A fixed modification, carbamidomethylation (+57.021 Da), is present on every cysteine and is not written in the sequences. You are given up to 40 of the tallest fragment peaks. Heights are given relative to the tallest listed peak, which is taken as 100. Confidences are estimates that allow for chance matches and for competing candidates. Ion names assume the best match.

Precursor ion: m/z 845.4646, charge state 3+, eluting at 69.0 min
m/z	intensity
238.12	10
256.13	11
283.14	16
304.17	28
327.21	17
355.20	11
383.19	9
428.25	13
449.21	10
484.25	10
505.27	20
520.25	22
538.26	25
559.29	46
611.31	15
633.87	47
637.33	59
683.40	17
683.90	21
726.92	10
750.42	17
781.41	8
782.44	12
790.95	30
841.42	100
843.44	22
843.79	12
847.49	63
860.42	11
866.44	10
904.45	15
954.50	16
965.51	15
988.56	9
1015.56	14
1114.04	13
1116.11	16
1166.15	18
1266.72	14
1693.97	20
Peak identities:
| m/z | ion |
|---|---|
| 304.17 | y2 +VW |
| 559.29 | y5 +PSA |
| 841.42 | y8 +PGQ |
| 954.50 | y9 +L |
| 1266.72 | b12 |
| 633.87 | b12²⁺ |
| 683.40 | b13²⁺ +V |
| 726.92 | b14²⁺ +S |
| 790.95 | b15²⁺ +Q |
| 1693.97 | b16 +L |
| 847.49 | b16²⁺ |
| 988.56 | b19²⁺ +PGQ |
| 1116.11 | b22²⁺ +PSA |
| 782.44 | b15-NH3²⁺ |
| 238.12 | internal PSA-H2O |
| 256.13 | internal PSA |
| 283.14 | internal PGQ |
| 355.20 | internal PSAV |
| 428.25 | internal VSQL |
| 538.26 | internal PGQPSA |
| 683.90 | b13²⁺ isotope |
Assignment: ILRPGLAITEMAVSQLPGQPSAVW
Posterior probability: 0.90
Modified residues: none
Elemental formula: C115H188N30O32S
Matched intensity: 63%
Measured neutral mass: 2533.372 Da
Specificity: one end was not made by the enzyme
Residues whose order the peaks leave open: I1-A12, P17-Q19, P20-A22, V23-W24

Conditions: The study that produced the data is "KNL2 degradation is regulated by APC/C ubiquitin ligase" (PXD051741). The origin of the sample is Arabidopsis thaliana. Recorded for this sample: extract: IgG bead affinity purification, in-gel tryptic digest. Proteolysis: trypsin. The instrument was maXis.